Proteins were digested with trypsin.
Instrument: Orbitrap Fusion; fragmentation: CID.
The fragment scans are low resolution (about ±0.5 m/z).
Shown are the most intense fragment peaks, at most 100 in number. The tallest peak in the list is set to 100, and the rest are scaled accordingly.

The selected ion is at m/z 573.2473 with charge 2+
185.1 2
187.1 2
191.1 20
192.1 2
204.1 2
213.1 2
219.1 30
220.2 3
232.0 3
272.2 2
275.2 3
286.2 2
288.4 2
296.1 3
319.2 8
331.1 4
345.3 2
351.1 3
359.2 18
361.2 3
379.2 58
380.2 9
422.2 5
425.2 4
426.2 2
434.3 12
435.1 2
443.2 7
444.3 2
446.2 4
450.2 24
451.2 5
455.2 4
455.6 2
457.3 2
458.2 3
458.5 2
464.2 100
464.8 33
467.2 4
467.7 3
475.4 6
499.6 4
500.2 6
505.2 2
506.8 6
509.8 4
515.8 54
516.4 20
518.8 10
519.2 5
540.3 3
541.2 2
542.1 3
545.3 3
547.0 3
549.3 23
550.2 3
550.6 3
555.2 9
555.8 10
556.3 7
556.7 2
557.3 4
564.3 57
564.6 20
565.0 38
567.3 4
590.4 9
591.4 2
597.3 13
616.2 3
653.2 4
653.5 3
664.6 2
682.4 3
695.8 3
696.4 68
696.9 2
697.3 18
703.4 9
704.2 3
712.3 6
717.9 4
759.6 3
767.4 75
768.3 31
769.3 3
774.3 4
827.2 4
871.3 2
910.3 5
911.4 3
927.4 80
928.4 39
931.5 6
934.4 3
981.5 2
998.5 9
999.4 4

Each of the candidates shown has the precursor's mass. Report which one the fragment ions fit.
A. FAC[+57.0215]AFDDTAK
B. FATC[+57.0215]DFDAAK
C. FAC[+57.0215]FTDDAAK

A fits best.

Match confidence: 0.99
Fragment annotation:
464.2  y(8)^2
927.4  y(8)
767.4  y(7)
696.4  y(6)
379.2  b(3)
564.3  precursor-18^2
768.3  y(7) iso1
219.1  b(2)
450.2  b(4)
549.3  y(5)
191.1  a(2)
597.3  b(5)
434.3  y(4)
380.2  b(3) iso1
998.5  y(9)
319.2  y(3)
712.3  b(6)
422.2  a(4)
451.2  b(4) iso1
550.2  y(5) iso1
361.2  b(3)-18
351.1  a(3)
435.1  y(4) iso1